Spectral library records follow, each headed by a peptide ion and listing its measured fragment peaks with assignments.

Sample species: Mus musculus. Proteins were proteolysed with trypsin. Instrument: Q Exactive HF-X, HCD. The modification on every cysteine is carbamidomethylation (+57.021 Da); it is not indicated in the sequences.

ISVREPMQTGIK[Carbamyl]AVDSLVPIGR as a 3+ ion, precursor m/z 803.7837
101.071   7 imm(Q)
104.053   7 imm(M)
110.072   16
120.081   31
127.087   27
129.103   26
130.086   6
136.076   23
147.113   10
159.092   10
175.119   8 y1+
201.124   11 b2+
215.139   7
216.098   6
227.104   6 int EP
232.140   11 y2+
251.149   7
278.152   8
303.933   25
342.212   6 int GIK[Carbamyl]
398.214   6 b7-H2O++
425.251   6 y4-NH3+
442.278   100 y4+
541.273   11 b10-H2O++
541.356   23
542.349   6
550.283   14 b10++
585.332   8 b5+
592.825   6
606.822   9 b11++
654.429   11 y6+
675.351   5
683.859   10 b12-NH3++
684.851   6
692.372   5 b12++
692.876   7 b12++ isotope
700.347   7
700.586   6
706.396   6
710.878   5
719.378   8 b13-NH3++
727.887   6 b13++
731.719   13
741.463   27 y7+
783.770   6
789.446   18
813.419   12 b7+
856.492   52 y8+
930.516   5
933.451   12
941.488   14 b8+
942.477   6
955.558   36 y9+
1026.598   44 y10+
1028.583   9
1042.519   8
1048.552   5
1097.075   6
1099.562   21 b10+
1184.618   6
1197.687   8 y11+
1212.642   20 b11+
1213.627   11
1229.674   20
Conf.: 0.90

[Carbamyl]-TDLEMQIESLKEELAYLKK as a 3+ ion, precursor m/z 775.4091
102.055   11 imm(E)
110.071   13
120.081   19
127.050   27
129.065   8
129.102   63 y1-H2O+
130.066   8
136.076   37 imm(Y)
145.061   28 b1+
147.113   12 y1+
159.092   10
171.077   10
189.087   9 int ES-CO
197.127   13
199.073   9 int ES-H2O
201.124   18 int SL
215.139   14 int LE-CO
217.082   24 int ES
242.077   62 b2-H2O+
242.186   12 int LK
243.134   22 int LE
258.091   12
275.208   24 y2+
292.131   9
303.909   27
303.954   31
330.167   12 int IES
345.177   24 a3+
358.160   13 int DLE
373.172   40 b3+
388.290   13 y3+
459.214   11
502.224   22 b4+
551.353   11 y4+
578.813   10
586.362   10
622.395   9 y5+
658.372   17
661.382   17 y11++
662.370   12
673.399   11
725.918   18 y12++
755.397   9
782.450   25 y13++
837.476   11 y14-H2O++
837.970   20 y14-NH3++
846.479   20 y14++
846.984   26 y14++ isotope
894.488   11
907.452   12
912.004   100 y15++
913.493   17
967.518   17 y16-H2O++
968.008   15 y16-NH3++
976.528   83 y16++
993.550   12 y8+
1033.062   41 y17++
1090.581   49 y18++
1119.617   12
1121.651   9 y9+
1171.695   14
1321.758   11 y11+
1450.797   10 y12+
1978.880   9
Conf.: 0.85

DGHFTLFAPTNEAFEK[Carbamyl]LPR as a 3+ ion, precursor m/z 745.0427
101.072   10
102.055   11 imm(E)
104.054   16
110.072   18 imm(H)
120.081   100 imm(F)
129.102   31
136.076   16
147.113   11
159.091   15
175.119   12 y1+
191.118   8
199.108   9
204.134   15
215.139   14
216.098   13
217.098   9
219.114   11
235.108   11
244.129   29
244.164   11
263.103   13
272.171   25 y2+
295.142   9
303.937   41
310.114   9 b3+
372.173   8
385.256   14 y3+
390.212   19
442.194   15 int PTNE
513.230   9 int PTNEA
556.358   17 y4+
575.295   14
646.815   8
656.327   8
662.327   28
665.803   10 b12++
671.317   14 b6+
685.403   21 y5+
757.412   23
773.358   20
790.381   25
815.434   10 y6-NH3+
818.383   22 b7+
830.929   10
832.469   33 y6+
833.459   10
848.399   12
856.486   15
871.415   11 b8-H2O+
884.563   9
885.564   23
886.570   36
889.422   51 b8+
903.513   19 y7+
921.434   15
947.463   15
1015.590   10
1022.467   8
1058.531   10
1095.534   9
1129.584   16
1130.631   16
1131.642   26
1244.698   10
Conf.: 0.90

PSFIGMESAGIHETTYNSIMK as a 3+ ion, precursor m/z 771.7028
104.053   9 imm(M)
110.072   16 imm(H)
120.081   46 imm(F)
129.102   18 y1-H2O+
130.086   11 y1-NH3+
133.043   28
136.076   10 imm(Y)
147.113   23 y1+
157.097   35 a2+
159.092   19
167.082   26 b2-H2O+
185.092   50 b2+
187.144   29
199.181   38
215.140   12
227.176   21
232.112   15
233.165   15
260.106   13
274.121   22
278.153   32 y2+
314.150   54 b3-H2O+
331.143   8
332.160   71 b3+
389.219   8
417.250   28 a4+
445.243   14 b4+
446.237   34
470.759   10
513.304   10
517.274   31
527.302   19
583.844   8
612.289   20 y10++
618.363   14
618.855   8
697.341   8 y12++
703.353   16
715.334   21
757.877   8
760.375   30
776.377   16 y14++
817.396   100
827.425   10
840.898   13 y15++
888.433   94
906.417   16 y16++
925.431   9
926.427   10
934.932   84 y17++
940.511   33
957.469   16 y8+
987.501   30
991.473   30 y18++
1038.519   10
1042.989   8
1053.596   38
1065.007   23 y19++
1086.514   18 y9+
1100.539   9
1108.526   22 y20++
1147.533   22
1166.681   21
1223.577   24 y10+
Conf.: 0.99

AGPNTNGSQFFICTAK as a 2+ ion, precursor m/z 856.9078
101.071   12 a2+
110.072   4
120.081   6 imm(F)
129.103   6 y1-H2O+
136.076   5
147.113   8 y1+
171.113   5
175.118   6
201.088   5
212.103   17 int PN
215.708   13
218.151   8 y2+
228.136   4
269.124   5 int GPN
270.183   5
286.178   4
295.141   8 int PNT-H2O
296.161   8
303.916   5
313.150   7 int PNT
314.172   12
319.199   10 y3+
340.161   5 b4+
403.211   6
423.200   6 b5-H2O+
424.188   4 b5-NH3+
479.229   36 y4+
520.220   4
538.232   5 b6-NH3+
592.313   14 y5+
602.823   10
645.281   6
651.354   4
670.396   5
683.296   6
699.878   100
716.374   7
739.382   14 y6+
775.856   6
783.873   12 y14-H2O++
784.369   25 y14-NH3++
792.876   24 y14++
812.398   4
812.874   6 y15-NH3++
828.418   20
839.386   9
847.914   8
848.392   12 prec-NH3++
886.452   15 y7+
939.538   6
996.552   17
1014.509   8 y8+
1067.591   11
1101.543   8 y9+
1158.564   22 y10+
1272.605   18 y11+
1301.700   12
1302.669   9
1342.668   5
1343.670   5
1365.604   7
1366.561   6
1373.660   10 y12+
1398.755   9
Conf.: 0.99